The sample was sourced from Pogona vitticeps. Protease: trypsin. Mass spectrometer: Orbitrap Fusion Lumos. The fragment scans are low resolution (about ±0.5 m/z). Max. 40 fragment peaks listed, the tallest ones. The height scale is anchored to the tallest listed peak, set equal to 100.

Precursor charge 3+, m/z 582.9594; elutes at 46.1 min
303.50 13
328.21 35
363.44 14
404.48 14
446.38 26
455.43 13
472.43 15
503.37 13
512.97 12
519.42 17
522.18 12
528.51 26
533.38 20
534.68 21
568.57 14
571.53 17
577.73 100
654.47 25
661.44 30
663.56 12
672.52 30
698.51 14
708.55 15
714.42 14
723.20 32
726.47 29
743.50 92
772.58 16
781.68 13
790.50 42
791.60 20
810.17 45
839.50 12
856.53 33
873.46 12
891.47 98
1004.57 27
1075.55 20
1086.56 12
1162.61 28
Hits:
* KGDGNISAITEKETHF	99%
PTMs: none | Theoretical neutral mass: 1745.8584 Da | Precursor mass error: -1.2 ppm | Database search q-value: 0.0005 | Source protein: Transporter (SLC6A11, A0A6J0VFU2) | Location: 605-620 | Precursor neutral mass: 1745.856 Da | Residues the ladder does not order: D3-N5, E13-T14, H15-F16
Assigned peaks:
ion	m/z
y4+	533.38
y5+	661.44
y6+	790.50
y7+	891.47
y7++	446.38
y8+	1004.57
y9+	1075.55
y10+	1162.61
y14++	781.68
y15++	810.17
b5+	472.43
b8+	743.50
b9+	856.53
b11+	1086.56
b14++	723.20
y7-H2O+	873.46
b7-H2O+	654.47
b8-NH3+	726.47
b8-H2O++	363.44
b9-NH3+	839.50
b13-H2O++	663.56
b13++ or b7+	672.52
y14-H2O++ or y6-H2O+	772.58